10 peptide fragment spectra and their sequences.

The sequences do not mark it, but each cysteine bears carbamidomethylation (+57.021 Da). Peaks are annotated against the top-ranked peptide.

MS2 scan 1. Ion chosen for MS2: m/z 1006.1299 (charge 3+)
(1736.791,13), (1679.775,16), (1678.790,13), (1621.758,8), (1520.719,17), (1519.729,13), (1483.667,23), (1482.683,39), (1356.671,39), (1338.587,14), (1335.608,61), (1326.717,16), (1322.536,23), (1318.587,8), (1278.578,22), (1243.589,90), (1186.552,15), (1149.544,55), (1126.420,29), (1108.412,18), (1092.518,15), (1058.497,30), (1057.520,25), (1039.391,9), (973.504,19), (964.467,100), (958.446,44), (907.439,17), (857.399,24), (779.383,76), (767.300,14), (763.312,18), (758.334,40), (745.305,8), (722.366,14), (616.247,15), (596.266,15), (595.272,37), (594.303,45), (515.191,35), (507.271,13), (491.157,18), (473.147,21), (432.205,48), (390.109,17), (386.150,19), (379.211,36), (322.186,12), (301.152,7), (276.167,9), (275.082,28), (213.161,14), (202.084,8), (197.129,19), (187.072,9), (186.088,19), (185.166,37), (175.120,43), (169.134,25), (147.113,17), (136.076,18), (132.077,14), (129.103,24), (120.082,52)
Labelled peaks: 175.120 [y1] | 322.186 [y2] | 379.211 [y3] | 507.271 [y4] | 594.303 [y5] | 722.366 [y6] | 779.383 [y7] | 907.439 [y8] | 964.467 [y9] | 1092.518 [y10] | 1149.544 [y11] | 1278.578 [y12] | 1335.608 [y13] | 1482.683 [y14] | 1678.790 [y16] | 213.161 [b2] | 1338.587 [b12] | 1318.587 [y13-NH3] | 1058.497 [b10-CH4SO] | 185.166 [a2] | 169.134 [internal PV-CO] | 186.088 [internal GQ] | 187.072 [internal GE] | 197.129 [internal PV] | 386.150 [internal PGCA] | 515.191 [internal PGCAE] | 616.247 [internal PGCAET] | 120.082 [immonium F]
Peptide: VIPGCAETFM[Oxidation]ESPVFGEGQGQGQSQGFR (99%)
Error: +6.2 ppm; Order taken from the database: V1-I2, P3-S12, P13-V14

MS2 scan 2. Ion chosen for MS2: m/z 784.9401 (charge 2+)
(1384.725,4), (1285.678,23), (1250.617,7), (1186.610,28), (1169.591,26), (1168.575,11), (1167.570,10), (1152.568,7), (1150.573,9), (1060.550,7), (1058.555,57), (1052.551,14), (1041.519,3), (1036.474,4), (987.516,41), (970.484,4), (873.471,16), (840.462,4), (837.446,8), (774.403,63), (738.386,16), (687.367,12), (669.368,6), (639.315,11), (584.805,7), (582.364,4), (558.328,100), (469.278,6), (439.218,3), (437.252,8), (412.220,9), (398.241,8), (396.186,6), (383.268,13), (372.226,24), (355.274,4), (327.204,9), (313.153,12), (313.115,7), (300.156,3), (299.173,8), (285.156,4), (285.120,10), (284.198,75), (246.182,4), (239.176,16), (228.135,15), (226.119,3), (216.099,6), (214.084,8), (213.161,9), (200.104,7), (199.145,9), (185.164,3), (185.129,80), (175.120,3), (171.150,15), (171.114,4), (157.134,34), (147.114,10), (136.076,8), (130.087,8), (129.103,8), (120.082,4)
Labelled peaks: 147.114 [y1] | 246.182 [y2] | 558.328 [y5] | 687.367 [y6] | 774.403 [y7] | 873.471 [y8] | 987.516 [y9] | 1058.555 [y10] | 1186.610 [y11] | 1285.678 [y12] | 185.129 [b2] | 284.198 [b3] | 383.268 [b4] | 582.364 [b6] | 129.103 [y1-H2O] | 130.087 [y1-NH3] | 970.484 [y9-NH3] | 1041.519 [y10-NH3] | 1169.591 [y11-NH3] | 584.805 [y11-H2O^2+] | 157.134 [a2] | 355.274 [a4] | 171.150 [internal VV-CO] | 185.164 [internal IV-CO] | 199.145 [internal VV] | 200.104 [internal QA] | 213.161 [internal IV] | 216.099 [internal SQ] | 228.135 [internal VQ] | 285.156 [internal ANV] | 299.173 [internal VQA] | 313.153 [internal PSQ] | 327.204 [internal VVQ] | 398.241 [internal VVQA] | 412.220 [internal PSQV]
Peptide: AIVVQANVSEPSQVK (99%)
Error: +5.5 ppm; Order taken from the database: A1-I2, P11-Q13

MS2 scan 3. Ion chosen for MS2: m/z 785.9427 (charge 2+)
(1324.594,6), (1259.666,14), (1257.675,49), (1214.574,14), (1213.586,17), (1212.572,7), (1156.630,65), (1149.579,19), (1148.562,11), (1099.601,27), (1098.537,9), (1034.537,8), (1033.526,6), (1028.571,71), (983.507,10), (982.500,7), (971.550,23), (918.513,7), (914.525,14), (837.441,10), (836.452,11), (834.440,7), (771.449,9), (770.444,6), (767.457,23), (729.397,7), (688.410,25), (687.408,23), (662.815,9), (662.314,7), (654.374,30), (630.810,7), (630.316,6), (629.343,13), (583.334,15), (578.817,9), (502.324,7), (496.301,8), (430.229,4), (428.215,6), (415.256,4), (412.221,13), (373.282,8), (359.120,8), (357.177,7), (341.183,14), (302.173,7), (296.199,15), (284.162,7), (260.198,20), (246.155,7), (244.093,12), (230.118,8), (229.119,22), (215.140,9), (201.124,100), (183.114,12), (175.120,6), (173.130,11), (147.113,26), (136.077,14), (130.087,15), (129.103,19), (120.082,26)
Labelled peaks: 175.120 [y1] | 246.155 [y2] | 496.301 [y4] | 583.334 [y5] | 654.374 [y6] | 767.457 [y7] | 914.525 [y8] | 971.550 [y9] | 1028.571 [y10] | 1099.601 [y11] | 1156.630 [y12] | 578.817 [y12^2+] | 1257.675 [y13] | 629.343 [y13^2+] | 729.397 [y15^2+] | 201.124 [b2] | 415.256 [b4] | 183.114 [b2-H2O] | 296.199 [b3-H2O] | 173.130 [a2] | 215.140 [internal IT] | 284.162 [internal SIT-H2O] | 302.173 [internal SIT] | 120.082 [immonium F]
Peptide: ISITGAGGFIASHIAR (99%)
Error: +5.2 ppm; Order taken from the database: H13-I14

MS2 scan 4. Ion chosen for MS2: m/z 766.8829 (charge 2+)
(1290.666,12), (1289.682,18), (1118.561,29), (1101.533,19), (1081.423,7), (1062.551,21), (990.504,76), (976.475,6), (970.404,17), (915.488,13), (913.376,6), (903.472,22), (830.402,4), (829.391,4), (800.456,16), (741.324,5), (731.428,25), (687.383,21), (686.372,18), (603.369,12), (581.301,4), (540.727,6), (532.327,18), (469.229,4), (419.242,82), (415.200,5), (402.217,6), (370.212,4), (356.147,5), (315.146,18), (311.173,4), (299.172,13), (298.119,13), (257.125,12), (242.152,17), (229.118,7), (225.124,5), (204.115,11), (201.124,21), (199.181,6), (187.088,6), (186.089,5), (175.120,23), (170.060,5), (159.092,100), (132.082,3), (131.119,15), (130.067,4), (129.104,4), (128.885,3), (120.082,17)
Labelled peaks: 175.120 [y1] | 419.242 [y3] | 532.327 [y4] | 603.369 [y5] | 731.428 [y6] | 903.472 [y8] | 990.504 [y9] | 1118.561 [y10] | 229.118 [b2] | 415.200 [b3] | 402.217 [y3-NH3] | 1101.533 [y10-NH3] | 913.376 [b8-NH3] | 201.124 [a2] | 315.146 [internal WQ] | 120.082 [immonium F] | 159.092 [immonium W]
Peptide: DLWQSGDQALPFR (99%)
Error: +6.1 ppm; Order taken from the database: D1-L2, G6-D7, P11-F12

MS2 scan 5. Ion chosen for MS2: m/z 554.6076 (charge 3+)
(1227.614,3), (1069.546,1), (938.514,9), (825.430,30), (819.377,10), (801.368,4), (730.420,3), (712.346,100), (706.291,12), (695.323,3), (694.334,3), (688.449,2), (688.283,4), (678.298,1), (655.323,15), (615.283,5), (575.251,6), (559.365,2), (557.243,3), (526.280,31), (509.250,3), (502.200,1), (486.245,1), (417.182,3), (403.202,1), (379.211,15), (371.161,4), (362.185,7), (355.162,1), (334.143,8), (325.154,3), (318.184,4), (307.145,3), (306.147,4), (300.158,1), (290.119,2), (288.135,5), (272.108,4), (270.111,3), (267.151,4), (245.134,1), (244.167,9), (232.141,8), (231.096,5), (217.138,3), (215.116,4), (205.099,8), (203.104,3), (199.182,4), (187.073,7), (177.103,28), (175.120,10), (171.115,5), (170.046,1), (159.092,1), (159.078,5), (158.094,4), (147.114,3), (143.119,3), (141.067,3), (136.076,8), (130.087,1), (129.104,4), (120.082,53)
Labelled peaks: 175.120 [y1] | 232.141 [y2] | 379.211 [y3] | 526.280 [y4] | 655.323 [y5] | 712.346 [y6] | 825.430 [y7] | 938.514 [y8] | 1069.546 [y9] | 205.099 [b2] | 306.147 [b3] | 158.094 [y1-NH3] | 215.116 [y2-NH3] | 362.185 [y3-NH3] | 509.250 [y4-NH3] | 694.334 [y6-H2O] | 695.323 [y6-NH3] | 288.135 [b3-H2O] | 417.182 [b4-H2O] | 575.251 [b6-H2O] | 706.291 [b7-H2O] | 819.377 [b8-H2O] | 177.103 [a2] | 141.067 [internal GT-H2O] | 143.119 [internal IG-CO] | 159.078 [internal GT] | 171.115 [internal IG] | 187.073 [internal EG] | 217.138 [internal ML-CO] | 245.134 [internal ML] | 272.108 [internal GTM-H2O] | 290.119 [internal GTM] | 300.158 [internal IGE] | 334.143 [internal GEF] | 403.202 [internal GTML] | 120.082 [immonium F]
Peptide: GFTEGTMLIGEFFGR (99%)
Error: +5.4 ppm; Order taken from the database: G1-F2, E4-T6

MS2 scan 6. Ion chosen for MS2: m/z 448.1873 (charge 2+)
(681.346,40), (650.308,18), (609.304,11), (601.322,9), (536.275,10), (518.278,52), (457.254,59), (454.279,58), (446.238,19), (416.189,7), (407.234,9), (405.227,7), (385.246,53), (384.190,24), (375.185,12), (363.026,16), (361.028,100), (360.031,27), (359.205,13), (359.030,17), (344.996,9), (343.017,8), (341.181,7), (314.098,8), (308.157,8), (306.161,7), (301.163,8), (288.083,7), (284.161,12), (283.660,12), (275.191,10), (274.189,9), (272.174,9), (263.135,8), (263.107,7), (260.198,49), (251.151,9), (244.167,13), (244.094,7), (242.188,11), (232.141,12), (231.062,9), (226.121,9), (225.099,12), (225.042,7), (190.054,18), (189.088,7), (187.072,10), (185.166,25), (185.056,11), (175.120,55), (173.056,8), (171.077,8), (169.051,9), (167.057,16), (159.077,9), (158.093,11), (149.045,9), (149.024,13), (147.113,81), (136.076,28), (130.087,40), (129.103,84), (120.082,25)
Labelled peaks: 175.120 [y1] | 274.189 [y2] | 518.278 [y4] | 231.062 [b2] | 158.093 [y1-NH3] | 454.279 [y4-CH4SO] | 314.098 [b3-CH4SO] | 416.189 [precursor-CH4SO^2+]
Peptide: DDM[Oxidation]PM[Oxidation]VR (90%)
Error: +2.8 ppm; Order taken from the database: P4-M5

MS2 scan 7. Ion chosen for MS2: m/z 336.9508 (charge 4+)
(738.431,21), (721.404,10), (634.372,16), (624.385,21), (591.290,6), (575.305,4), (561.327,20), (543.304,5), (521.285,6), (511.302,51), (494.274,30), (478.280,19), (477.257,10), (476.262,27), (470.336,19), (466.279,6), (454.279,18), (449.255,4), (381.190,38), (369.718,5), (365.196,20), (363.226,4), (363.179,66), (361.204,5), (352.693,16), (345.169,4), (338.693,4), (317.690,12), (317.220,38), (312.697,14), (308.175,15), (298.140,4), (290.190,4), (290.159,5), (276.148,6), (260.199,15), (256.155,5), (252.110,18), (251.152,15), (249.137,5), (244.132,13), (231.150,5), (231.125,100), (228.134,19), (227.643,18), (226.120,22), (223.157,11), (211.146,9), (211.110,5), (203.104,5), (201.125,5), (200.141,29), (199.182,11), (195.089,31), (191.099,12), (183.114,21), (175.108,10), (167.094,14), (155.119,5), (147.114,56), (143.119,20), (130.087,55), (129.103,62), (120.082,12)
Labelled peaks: 147.114 [y1] | 260.199 [y2] | 317.220 [y3] | 454.279 [y4] | 227.643 [y4^2+] | 511.302 [y5] | 256.155 [y5^2+] | 624.385 [y6] | 312.697 [y6^2+] | 738.431 [y7] | 369.718 [y7^2+] | 244.132 [b2] | 381.190 [b3] | 191.099 [b3^2+] | 494.274 [b4] | 721.404 [b6] | 361.204 [b6^2+] | 543.304 [b10^2+] | 129.103 [y1-H2O] | 130.087 [y1-NH3] | 226.120 [b2-H2O] | 363.179 [b3-H2O] | 476.262 [b4-H2O] | 352.693 [b6-NH3^2+] | 466.279 [a4] | 167.094 [internal GH-CO] | 195.089 [internal GH] | 200.141 [internal LN-CO] | 223.157 [internal HI-CO] | 228.134 [internal LN] | 251.152 [internal HI] | 252.110 [internal GHG] | 308.175 [internal LGH] | 365.196 [internal LGHG] | 478.280 [internal HILN]
Peptide: DKHILNLGHGIK (99%)
Error: +5.0 ppm; Order taken from the database: D1-K2

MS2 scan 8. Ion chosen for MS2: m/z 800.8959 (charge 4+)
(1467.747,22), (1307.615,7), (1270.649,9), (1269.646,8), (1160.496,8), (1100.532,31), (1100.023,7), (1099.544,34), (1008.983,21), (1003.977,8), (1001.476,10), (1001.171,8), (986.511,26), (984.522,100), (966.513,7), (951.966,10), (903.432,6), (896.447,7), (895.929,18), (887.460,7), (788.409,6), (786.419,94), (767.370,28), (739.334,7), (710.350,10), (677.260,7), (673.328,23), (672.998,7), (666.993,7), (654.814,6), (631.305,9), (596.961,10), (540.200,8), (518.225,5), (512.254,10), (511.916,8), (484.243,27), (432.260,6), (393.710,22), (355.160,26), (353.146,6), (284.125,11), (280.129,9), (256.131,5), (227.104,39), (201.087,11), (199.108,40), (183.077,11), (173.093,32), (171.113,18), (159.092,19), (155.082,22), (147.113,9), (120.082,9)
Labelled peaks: 147.113 [y1] | 432.260 [y3] | 786.419 [y6] | 393.710 [y6^2+] | 887.460 [y7] | 984.522 [y8] | 1099.544 [y9] | 1269.646 [y11] | 1467.747 [y13] | 1003.977 [y18^2+] | 201.087 [b2] | 966.513 [y8-H2O] | 484.243 [y8-NH3^2+] | 183.077 [b2-H2O] | 280.129 [b3-H2O] | 1100.023 [b21-H2O^2+] | 173.093 [a2] | 171.113 [internal GI] | 199.108 [internal PT] | 227.104 [internal PE] | 256.131 [internal PTG] | 284.125 [internal PEG] | 355.160 [internal PEQ] | 518.225 [internal PEGSF] | 631.305 [internal PEGSFI] | 120.082 [immonium F] | 159.092 [immonium W] | 1270.649 [y11 isotope]
Peptide: EAPEGSFILLHGCAHNPTGIDPTPEQWVK (90%)
Error: +4.6 ppm; Order taken from the database: E1-A2, P3-H11, G12-N16, P17-T18, G19-I20, P24-Q26, W27-V28

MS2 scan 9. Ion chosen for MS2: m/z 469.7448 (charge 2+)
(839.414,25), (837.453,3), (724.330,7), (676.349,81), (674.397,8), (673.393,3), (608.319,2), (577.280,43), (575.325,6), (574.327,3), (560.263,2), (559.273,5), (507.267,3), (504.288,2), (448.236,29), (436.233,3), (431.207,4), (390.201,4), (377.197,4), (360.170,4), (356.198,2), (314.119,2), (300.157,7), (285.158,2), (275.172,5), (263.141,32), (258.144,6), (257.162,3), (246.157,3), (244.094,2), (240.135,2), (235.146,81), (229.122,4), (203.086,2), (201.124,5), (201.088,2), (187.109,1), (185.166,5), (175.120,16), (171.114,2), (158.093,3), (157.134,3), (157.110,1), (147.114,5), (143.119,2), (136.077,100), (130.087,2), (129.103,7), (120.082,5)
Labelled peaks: 175.120 [y1] | 246.157 [y2] | 377.197 [y3] | 448.236 [y4] | 577.280 [y5] | 676.349 [y6] | 839.414 [y7] | 263.141 [b2] | 157.110 [y1-H2O] | 158.093 [y1-NH3] | 360.170 [y3-NH3] | 431.207 [y4-NH3] | 559.273 [y5-H2O] | 235.146 [a2] | 201.088 [internal EA] | 201.124 [internal VE-CO] | 203.086 [internal AM] | 229.122 [internal VE] | 300.157 [internal VEA] | 136.077 [immonium Y]
Peptide: VYVEAMAR (99%)
Error: +6.3 ppm; Order taken from the database: none

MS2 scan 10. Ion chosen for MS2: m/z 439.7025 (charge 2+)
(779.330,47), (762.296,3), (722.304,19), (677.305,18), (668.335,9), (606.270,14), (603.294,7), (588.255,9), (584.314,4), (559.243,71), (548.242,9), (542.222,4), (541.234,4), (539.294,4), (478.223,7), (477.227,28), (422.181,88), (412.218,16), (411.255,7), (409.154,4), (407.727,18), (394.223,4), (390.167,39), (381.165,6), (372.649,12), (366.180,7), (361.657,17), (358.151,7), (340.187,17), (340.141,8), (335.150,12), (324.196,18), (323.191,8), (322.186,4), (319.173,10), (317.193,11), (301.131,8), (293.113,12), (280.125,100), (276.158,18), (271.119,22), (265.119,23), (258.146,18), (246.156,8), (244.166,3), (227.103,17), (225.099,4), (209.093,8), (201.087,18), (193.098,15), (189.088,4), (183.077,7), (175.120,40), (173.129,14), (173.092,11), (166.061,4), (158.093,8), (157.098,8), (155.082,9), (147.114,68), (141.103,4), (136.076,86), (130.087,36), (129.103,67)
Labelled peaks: 175.120 [y1] | 335.150 [y2] | 422.181 [y3] | 559.243 [y4] | 280.125 [y4^2+] | 722.304 [y5] | 361.657 [y5^2+] | 779.330 [y6] | 390.167 [y6^2+] | 157.098 [b2] | 158.093 [y1-NH3] | 541.234 [y4-H2O] | 542.222 [y4-NH3] | 271.119 [y4-H2O^2+] | 762.296 [y6-NH3] | 381.165 [y6-H2O^2+] | 129.103 [a2] | 225.099 [internal HS] | 301.131 [internal YH] | 358.151 [internal GYH] | 136.076 [immonium Y]
Peptide: VGYHSCR (99%)
Error: +4.5 ppm; Order taken from the database: none

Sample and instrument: In terms of species, the sample is from Arabidopsis thaliana. Peptides were generated by digestion with trypsin. Data acquired on Q Exactive.